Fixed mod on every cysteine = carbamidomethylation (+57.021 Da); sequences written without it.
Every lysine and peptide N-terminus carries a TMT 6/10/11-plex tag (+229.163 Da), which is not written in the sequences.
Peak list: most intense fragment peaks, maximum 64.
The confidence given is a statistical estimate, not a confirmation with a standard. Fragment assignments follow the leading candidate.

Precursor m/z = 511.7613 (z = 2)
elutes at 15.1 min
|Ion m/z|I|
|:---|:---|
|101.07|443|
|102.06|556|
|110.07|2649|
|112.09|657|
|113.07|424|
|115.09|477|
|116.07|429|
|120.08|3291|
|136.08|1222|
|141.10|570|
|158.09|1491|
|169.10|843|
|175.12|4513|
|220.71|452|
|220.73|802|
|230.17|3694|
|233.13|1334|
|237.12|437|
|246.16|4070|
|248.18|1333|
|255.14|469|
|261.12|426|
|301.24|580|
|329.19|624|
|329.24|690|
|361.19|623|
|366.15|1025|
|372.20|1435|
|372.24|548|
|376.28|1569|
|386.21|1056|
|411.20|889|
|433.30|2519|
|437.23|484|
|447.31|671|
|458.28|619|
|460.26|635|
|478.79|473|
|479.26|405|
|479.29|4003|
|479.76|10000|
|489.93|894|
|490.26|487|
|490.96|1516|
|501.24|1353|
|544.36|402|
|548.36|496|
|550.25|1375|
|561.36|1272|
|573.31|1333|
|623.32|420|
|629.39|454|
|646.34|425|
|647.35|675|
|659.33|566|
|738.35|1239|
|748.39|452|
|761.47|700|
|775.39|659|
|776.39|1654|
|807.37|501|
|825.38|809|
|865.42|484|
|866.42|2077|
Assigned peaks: 175.12: y1, 246.16: y2, 329.24: b1, 458.28: b2, 573.31: b3, 158.09: y1-17, 329.19: y3-64, 386.21: y4-64, 501.24: y5-64, 301.24: a1, 479.76: prec-64^2, 102.06: immonium E, 112.09: immonium R-17, 230.17: intact tag
Top candidate: VEDGM[Oxidation]AR
Conf.: 0.95
Lower-ranked matches: n/a
Monoisotopic mass: 1021.5065 Da; Precursor mass error: +1.5 ppm; Explained intensity: 39%; Cleavages seen: 5 of 6; Observed mass: 1021.508 Da; Specificity: one end was not made by the enzyme

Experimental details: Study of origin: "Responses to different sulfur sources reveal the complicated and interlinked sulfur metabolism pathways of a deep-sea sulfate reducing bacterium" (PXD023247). Organism of origin: Oceanidesulfovibrio marinus. The sample: run type: fraction series; strain: CS1; material: cells. Proteolysis was carried out with trypsin. MS2 spectra: HCD, acquired on Q Exactive Plus.